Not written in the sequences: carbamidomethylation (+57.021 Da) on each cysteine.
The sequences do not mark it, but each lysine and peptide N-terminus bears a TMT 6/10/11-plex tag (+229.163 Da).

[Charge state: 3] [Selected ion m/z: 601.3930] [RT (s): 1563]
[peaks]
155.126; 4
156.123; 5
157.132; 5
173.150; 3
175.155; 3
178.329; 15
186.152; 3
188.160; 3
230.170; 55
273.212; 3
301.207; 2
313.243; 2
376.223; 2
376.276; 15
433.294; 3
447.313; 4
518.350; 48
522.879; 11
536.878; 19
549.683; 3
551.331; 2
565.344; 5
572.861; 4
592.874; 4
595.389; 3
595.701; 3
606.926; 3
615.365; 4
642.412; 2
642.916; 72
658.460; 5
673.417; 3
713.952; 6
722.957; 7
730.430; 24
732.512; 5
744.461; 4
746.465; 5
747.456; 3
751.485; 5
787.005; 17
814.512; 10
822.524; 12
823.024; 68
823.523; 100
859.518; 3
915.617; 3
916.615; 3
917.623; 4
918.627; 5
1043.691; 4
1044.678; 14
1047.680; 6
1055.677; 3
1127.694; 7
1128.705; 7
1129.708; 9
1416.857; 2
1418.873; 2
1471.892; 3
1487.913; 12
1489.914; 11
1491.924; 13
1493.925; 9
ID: AKGKPDAAK (99%)
Modified residues: only the fixed ones | Precursor error: -1.4 ppm | Intensity explained: 38% | Bond coverage: 6 of 8 | From protein: High mobility group protein B1 (HMGB1, P09429) | Neutral mass: 1801.157 Da
Explained peaks: 376.276 is y1, 447.313 is y2, 518.350 is y3, 730.430 is y5, 572.861 is y7^2+, 751.485 is y8^2+, 301.207 is b1, 658.460 is b2, 536.878 is b4^2+, 642.916 is b6^2+, 713.952 is b8^2+, 615.365 is y4-H2O, 273.212 is a1, 595.389 is prec-H2O^3+, 230.170 is tag ion

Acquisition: Origin (species): Homo sapiens. The sample: material: cultured cells. Peptides were produced with trypsin as the protease. The measurements used Orbitrap Fusion Lumos as the mass spectrometer and HCD for fragmentation.